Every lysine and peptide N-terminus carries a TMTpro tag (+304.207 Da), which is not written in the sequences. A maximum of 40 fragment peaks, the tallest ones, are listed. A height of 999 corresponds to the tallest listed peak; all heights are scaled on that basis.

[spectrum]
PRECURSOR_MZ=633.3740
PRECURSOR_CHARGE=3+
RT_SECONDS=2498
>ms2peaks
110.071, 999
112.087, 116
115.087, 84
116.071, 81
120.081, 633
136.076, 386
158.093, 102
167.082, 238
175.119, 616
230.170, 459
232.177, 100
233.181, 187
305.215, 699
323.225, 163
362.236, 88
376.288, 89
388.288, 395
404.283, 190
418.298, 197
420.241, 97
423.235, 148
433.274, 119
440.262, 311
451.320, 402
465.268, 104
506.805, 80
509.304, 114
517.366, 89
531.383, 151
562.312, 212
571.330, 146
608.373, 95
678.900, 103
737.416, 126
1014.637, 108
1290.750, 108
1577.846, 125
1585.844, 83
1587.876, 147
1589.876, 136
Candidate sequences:
#1 GFVEFAAKPPAR - 0.99
PTMs: only the fixed ones; Elemental formula: C77[13C]14H142N18[15N]4O21; Calculated mass: 1897.1071 Da; Share of listed intensity explained: 37%; Bonds covered: 7 of 11; Stretches of unproven order: A6-K8, P9-A11
Peak identities: 112.087 -> immonium R-NH3 | 120.081 -> immonium F | 158.093 -> y1-NH3 | 175.119 -> y1 | 305.215 -> whole tag | 362.236 -> b1 | 423.235 -> y4-NH3 | 440.262 -> y4 | 509.304 -> b2 | 608.373 -> b3 | 737.416 -> b4 | 1014.637 -> y7 | 1290.750 -> y9

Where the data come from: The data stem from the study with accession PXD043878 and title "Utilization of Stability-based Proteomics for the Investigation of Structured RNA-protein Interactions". Taxon: Homo sapiens. Experimental condition: strain: LNCaP; material: nuclear lysate. Protease used: trypsin. The instrument in this experiment was Orbitrap Exploris 480; ions were fragmented by HCD.